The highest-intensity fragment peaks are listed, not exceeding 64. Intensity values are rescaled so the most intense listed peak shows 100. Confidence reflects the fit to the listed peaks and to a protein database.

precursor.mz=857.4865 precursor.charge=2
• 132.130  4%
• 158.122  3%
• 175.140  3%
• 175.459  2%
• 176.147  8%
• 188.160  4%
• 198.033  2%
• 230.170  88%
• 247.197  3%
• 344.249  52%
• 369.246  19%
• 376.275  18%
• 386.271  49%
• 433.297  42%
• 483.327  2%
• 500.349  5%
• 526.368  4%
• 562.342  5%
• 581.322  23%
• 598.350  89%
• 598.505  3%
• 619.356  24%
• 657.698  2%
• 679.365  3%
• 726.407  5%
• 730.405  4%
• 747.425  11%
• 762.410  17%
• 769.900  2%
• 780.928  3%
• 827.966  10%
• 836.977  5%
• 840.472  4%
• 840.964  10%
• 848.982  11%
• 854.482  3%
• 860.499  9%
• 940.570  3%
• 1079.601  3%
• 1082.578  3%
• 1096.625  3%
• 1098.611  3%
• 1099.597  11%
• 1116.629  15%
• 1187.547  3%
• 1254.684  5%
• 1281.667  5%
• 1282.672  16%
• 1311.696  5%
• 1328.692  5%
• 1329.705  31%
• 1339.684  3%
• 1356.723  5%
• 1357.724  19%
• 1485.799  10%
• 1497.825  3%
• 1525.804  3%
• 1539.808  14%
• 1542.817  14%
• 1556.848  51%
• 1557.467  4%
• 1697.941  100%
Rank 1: (+229.16)-RPDQQLQGEGK(+229.16)
Reliability: 99%
Molecular formula: C67[13C]8H126N20[15N]2O23 | Calculated mass: 1712.9575 Da | Cleavages seen: 10 of 10 | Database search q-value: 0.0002 | Source protein: SERPINE1 mRNA-binding protein 1 (SERBP1, Q8NC51) | Neutral mass: 1712.958 Da | Stretches of unproven order: none
Fragment ions: 230.170 -> whole tag, 376.275 -> y1, 386.271 -> b1, 433.297 -> y2, 483.327 -> b2, 562.342 -> y3, 581.322 -> b3-NH3, 598.350 -> b3, 619.356 -> y4, 726.407 -> b4, 730.405 -> y5-NH3, 747.425 -> y5, 848.982 -> parent-NH3 2+, 854.482 -> b5, 860.499 -> y6, 1098.611 -> y8-H2O, 1099.597 -> y8-NH3, 1116.629 -> y8, 1281.667 -> b9, 1311.696 -> y10-NH3, 1328.692 -> y10

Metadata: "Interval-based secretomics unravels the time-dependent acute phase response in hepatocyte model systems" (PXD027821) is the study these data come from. Organism(s): Homo sapiens. Sample details: material: secretome (cell culture supernatant). Digested with trypsin. Measured on Q Exactive.